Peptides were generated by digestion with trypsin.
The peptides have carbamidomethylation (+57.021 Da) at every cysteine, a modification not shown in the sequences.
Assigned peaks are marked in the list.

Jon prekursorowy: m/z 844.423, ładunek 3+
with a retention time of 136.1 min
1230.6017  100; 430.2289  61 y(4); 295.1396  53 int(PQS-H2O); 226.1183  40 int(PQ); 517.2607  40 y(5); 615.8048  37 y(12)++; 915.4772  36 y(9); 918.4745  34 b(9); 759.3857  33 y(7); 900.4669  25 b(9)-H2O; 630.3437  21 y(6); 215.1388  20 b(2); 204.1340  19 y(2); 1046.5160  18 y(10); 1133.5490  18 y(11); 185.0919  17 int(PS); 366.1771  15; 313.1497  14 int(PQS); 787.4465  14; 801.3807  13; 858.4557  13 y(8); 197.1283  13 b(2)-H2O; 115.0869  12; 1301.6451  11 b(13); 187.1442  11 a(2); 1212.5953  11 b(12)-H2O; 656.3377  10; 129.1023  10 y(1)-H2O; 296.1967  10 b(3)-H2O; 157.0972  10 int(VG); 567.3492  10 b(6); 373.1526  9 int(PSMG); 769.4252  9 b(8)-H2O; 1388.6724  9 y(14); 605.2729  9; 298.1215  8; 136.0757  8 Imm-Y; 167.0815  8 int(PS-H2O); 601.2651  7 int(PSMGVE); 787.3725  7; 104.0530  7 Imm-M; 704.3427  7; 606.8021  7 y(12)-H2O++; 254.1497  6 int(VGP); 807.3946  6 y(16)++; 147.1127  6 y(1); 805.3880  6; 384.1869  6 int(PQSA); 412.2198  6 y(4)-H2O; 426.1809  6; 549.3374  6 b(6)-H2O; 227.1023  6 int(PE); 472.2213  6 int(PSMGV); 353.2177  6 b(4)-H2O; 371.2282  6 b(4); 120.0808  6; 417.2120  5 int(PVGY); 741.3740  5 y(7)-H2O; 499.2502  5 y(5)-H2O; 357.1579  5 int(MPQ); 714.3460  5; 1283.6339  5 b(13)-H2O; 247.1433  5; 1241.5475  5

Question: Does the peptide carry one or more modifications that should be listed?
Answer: Modifications to report: none.

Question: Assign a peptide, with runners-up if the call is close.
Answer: ITVGPVGYMPQSAPSMGVELSPEGK (99%)